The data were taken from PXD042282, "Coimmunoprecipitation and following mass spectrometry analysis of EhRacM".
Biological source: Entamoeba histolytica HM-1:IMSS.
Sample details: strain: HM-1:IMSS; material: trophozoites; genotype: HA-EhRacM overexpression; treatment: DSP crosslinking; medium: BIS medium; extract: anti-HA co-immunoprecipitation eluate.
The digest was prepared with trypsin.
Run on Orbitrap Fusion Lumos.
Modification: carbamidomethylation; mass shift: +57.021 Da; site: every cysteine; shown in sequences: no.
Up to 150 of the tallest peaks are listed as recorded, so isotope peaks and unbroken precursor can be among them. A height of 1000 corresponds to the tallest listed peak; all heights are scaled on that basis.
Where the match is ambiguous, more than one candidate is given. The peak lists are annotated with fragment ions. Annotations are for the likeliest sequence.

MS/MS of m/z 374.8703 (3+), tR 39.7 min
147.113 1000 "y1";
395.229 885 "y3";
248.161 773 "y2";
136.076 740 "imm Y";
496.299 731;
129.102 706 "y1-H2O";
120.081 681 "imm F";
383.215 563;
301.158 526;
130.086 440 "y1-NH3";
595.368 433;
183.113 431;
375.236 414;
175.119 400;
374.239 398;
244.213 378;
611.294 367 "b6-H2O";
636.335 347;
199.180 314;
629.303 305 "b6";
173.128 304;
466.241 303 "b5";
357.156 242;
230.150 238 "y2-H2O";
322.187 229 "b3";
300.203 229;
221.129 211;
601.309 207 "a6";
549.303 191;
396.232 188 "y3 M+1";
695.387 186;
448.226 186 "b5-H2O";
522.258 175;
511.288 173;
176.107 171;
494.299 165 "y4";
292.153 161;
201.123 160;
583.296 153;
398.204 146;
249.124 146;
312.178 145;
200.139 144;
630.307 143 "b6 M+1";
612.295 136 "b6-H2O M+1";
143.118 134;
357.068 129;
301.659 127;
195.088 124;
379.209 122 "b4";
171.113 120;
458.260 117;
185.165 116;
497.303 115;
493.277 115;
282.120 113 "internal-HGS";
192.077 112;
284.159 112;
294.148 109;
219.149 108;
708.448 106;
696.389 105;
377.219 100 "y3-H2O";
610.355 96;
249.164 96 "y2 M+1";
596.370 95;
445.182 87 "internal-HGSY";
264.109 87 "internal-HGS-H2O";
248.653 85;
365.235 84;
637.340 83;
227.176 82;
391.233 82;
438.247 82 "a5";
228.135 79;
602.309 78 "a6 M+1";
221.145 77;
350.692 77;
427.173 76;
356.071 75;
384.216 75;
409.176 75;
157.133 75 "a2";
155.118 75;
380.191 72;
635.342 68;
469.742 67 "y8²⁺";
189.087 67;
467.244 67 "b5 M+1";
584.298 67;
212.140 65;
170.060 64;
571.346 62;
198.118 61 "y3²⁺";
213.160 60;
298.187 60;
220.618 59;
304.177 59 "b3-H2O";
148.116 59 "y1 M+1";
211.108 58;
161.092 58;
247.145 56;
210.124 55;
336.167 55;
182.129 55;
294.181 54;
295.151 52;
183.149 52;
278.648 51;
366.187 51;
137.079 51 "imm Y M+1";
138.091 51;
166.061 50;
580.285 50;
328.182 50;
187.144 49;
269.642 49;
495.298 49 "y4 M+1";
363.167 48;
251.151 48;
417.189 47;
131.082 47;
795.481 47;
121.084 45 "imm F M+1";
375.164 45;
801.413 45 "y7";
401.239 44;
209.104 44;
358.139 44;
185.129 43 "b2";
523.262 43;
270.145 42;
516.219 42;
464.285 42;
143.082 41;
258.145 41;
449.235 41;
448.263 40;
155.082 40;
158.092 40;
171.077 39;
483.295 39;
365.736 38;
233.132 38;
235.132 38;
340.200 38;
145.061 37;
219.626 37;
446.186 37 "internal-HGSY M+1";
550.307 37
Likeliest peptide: AIHGSYVFTK
Posterior probability: 99%
Theoretical neutral mass: 1121.5869 Da | Intensity explained: 40% | Backbone bonds with an ion: 8 of 9 | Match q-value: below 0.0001 | Measured neutral mass: 1121.589 Da
Another precursor seems to contribute: QVTSIVIAHR (3+, m/z 375.23): y1 at 175.119, b2 at 228.135, y2 at 312.178, y3 at 383.215, y4 at 496.299, y5 at 595.368, y6 at 708.448, y7 at 795.481